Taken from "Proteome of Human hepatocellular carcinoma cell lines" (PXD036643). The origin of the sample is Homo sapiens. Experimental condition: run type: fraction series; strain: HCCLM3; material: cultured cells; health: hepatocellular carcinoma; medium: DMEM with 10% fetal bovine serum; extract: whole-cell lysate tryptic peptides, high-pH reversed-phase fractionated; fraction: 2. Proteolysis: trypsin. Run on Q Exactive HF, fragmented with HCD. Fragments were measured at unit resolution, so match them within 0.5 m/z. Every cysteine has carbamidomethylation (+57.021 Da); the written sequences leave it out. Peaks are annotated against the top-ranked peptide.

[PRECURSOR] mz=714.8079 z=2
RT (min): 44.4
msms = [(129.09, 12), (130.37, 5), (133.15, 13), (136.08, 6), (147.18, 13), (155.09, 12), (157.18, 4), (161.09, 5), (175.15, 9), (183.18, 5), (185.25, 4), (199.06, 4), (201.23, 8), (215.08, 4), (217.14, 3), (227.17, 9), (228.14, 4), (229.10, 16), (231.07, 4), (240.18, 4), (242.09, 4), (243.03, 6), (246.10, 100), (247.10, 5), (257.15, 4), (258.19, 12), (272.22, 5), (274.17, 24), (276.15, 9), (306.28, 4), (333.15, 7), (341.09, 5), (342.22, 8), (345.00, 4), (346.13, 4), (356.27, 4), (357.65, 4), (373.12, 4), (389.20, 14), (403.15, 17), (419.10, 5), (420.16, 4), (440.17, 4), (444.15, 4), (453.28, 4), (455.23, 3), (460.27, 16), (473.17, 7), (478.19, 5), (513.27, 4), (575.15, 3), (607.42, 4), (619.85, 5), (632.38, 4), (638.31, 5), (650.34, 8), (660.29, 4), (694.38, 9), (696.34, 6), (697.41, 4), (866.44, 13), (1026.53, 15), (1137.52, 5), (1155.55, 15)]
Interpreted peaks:
mz,ion
147.18,y1+
276.15,y2+
389.20,y3+
460.27,y4+
607.42,y5+
694.38,y6+
866.44,y8+
1026.53,y9+
1155.55,y10+
274.17,b2+
403.15,b3+
129.09,y1-H2O+
258.19,y2-H2O+
1137.52,y10-H2O+
257.15,b2-NH3+
133.15,a1+
246.10,a2+
Best candidate: CLECGDSFALEK
Confidence in the match: 98%
Alternative assignments: none in contention
Modifications: only the fixed ones; Chemical formula: C59H93N15O22S2; Precursor error: -3.4 ppm; Intensity explained: 54%; Cleavages seen: 9 of 11; Protein: Zinc finger protein 532 (ZNF532, Q9HCE3); Protein positions: 618-629; Organism: Homo sapiens; Observed mass: 1427.601 Da